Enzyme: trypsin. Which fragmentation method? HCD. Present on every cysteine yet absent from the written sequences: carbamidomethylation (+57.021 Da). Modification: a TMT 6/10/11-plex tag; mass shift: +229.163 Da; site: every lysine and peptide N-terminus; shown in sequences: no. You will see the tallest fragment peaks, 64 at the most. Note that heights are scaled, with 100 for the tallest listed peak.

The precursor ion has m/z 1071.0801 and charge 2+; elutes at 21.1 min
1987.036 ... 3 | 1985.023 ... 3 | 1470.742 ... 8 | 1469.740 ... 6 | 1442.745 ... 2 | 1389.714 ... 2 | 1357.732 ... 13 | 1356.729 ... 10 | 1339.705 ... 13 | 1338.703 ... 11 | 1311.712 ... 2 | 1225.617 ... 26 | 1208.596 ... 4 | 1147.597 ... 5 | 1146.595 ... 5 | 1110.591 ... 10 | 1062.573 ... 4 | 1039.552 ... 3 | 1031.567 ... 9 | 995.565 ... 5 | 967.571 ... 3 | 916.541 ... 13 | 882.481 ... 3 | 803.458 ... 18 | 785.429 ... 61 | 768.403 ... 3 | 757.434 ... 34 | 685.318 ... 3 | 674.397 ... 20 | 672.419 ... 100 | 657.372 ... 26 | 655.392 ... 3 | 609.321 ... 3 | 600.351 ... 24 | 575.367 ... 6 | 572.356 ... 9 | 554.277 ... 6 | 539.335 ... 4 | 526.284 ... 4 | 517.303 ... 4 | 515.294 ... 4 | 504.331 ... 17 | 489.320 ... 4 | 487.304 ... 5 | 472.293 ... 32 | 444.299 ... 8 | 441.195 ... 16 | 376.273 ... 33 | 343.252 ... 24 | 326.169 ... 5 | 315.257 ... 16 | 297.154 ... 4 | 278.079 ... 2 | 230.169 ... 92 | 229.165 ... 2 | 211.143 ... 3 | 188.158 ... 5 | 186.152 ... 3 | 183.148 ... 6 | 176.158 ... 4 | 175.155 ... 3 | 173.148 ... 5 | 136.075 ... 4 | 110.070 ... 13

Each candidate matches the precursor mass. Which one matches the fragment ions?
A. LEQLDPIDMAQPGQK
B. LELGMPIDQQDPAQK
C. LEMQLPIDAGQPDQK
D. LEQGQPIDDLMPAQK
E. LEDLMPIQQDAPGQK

Result: D, LEQGQPIDDLMPAQK.

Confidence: 99%
Assigned peaks: 183.15: internal-PI-CO, 211.14: internal-PI, 230.17: tag ion, 297.15: internal-PAQ, 315.26: a1, 326.17: internal-PID, 343.25: b1, 376.27: y1, 441.20: internal-PIDD, 444.30: a2, 472.29: b2, 487.30: y2-NH3, 504.33: y2, 554.28: internal-PIDDL, 572.36: a3, 575.37: y3, 600.35: b3, 655.39: y4-NH3, 657.37: b4, 672.42: y4, 685.32: internal-PIDDLM, 757.43: a5, 768.40: b5-NH3, 785.43: b5, 803.46: y5, 882.48: b6, 916.54: y6, 967.57: a7, 995.57: b7, 1031.57: y7, 1062.57: parent-NH3++, 1110.59: b8, 1146.60: y8, 1147.60: y8 13C, 1208.60: b9-NH3, 1225.62: b9, 1338.70: b10, 1339.71: y10-NH3, 1356.73: y10, 1357.73: y10 13C, 1469.74: b11, 1470.74: b11 13C